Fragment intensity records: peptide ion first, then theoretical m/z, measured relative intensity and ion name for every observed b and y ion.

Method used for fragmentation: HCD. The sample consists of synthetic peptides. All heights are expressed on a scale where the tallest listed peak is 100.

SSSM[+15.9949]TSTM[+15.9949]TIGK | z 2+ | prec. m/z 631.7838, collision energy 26
	854.429:100% (y8)
	204.134:71% (y2)
	147.113:56% (y1)
	544.752:46% (y10(2+))
	753.381:38% (y7)
	666.349:32% (y6)
	501.236:30% (y9(2+))
	1088.496:29% (y10)
	1001.464:26% (y9)
	565.301:15% (y5)
	409.139:13% (b4)
	418.266:12% (y4)
	317.218:11% (y3)
	175.071:10% (b2)

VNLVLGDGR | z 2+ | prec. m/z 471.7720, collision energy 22
	517.273:100% (y5)
	214.119:61% (b2)
	616.341:58% (y6)
	327.203:55% (b3)
	404.189:48% (y4)
	729.425:47% (y7)
	426.271:22% (b4)
	232.140:10% (y2)
	843.468:8% (y8)
	539.355:8% (b5)
	365.216:4% (y7(2+))
	422.238:3% (y8(2+))
	347.167:3% (y3)
	711.404:1% (b7)
	596.377:1% (b6)
	175.119:1% (y1)
	308.674:1% (y6(2+))
	259.140:1% (y5(2+))

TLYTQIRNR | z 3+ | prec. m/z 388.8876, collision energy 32
	475.762:100% (y7(2+))
	175.119:34% (y1)
	394.230:22% (y6(2+))
	532.304:22% (y8(2+))
	215.139:7% (b2)
	289.162:6% (y2)
	343.706:4% (y5(2+))
	686.406:2% (y5)
	787.453:2% (y6)
	279.677:1% (y4(2+))

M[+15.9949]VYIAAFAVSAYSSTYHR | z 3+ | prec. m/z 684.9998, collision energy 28
	1071.485:100% (y9)
	913.416:75% (y7)
	750.353:67% (y6)
	410.174:59% (b3)
	247.111:56% (b2)
	903.944:52% (y16(2+))
	765.870:49% (y14(2+))
	984.453:43% (y8)
	663.321:33% (y5)
	822.412:28% (y15(2+))
	1170.554:28% (y10)
	812.401:25% (b7)
	730.352:21% (y13(2+))
	175.119:20% (y1)
	883.438:20% (b8)
	536.246:19% (y9(2+))
	1241.591:18% (y11)
	665.333:18% (b6)
	694.833:15% (y12(2+))
	576.289:15% (y4)
	523.258:11% (b4)
	953.478:10% (y17(2+))
	1388.659:9% (y12)
	475.241:9% (y3)
	621.299:9% (y11(2+))
	312.178:9% (y2)
	457.212:9% (y7(2+))
	594.296:8% (b5)
	585.781:4% (y10(2+))
	982.507:4% (b9)
	1459.696:3% (y13)
	492.730:3% (y8(2+))
	375.680:2% (y6(2+))

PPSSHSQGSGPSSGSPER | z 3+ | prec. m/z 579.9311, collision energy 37
	719.332:100% (y7)
	632.300:85% (y6)
	545.268:62% (y5)
	816.385:48% (y8)
	873.406:43% (y9)
	1017.460:42% (y11)
	175.119:41% (y1)
	461.704:35% (b10(2+))
	408.696:34% (y8(2+))
	922.401:30% (b10)
	820.867:29% (y17(2+))
	401.214:24% (y3)
	960.438:21% (y10)

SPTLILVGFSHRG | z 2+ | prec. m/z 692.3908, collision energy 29
	872.474:100% (y8)
	660.321:99% (y6)
	759.390:70% (y7)
	985.558:58% (y9)
	399.224:53% (b4)
	512.308:46% (b5)
	625.392:23% (b6)
	286.140:16% (b3)
	603.300:15% (y5)
	1199.690:14% (y11)
	1098.642:13% (y10)
	456.231:10% (y4)
	724.460:9% (b7)
	648.875:9% (y12(2+))
	185.092:9% (b2)

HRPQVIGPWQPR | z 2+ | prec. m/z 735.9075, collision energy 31
	1177.648:100% (y10)
	294.167:58% (b2)
	1199.643:14% (b10)
	272.172:12% (y2)
	175.119:9% (y1)
	600.325:9% (b10(2+))
	740.384:9% (y6)
	731.431:7% (b6)
	1071.585:7% (b9)
	667.378:6% (y11(2+))
	853.468:5% (y7)
	618.347:4% (b5)
	1296.696:4% (b11)
	589.327:3% (y10(2+))
	683.362:3% (y5)
	586.310:2% (y4)
	394.730:2% (b7(2+))
	400.230:2% (y3)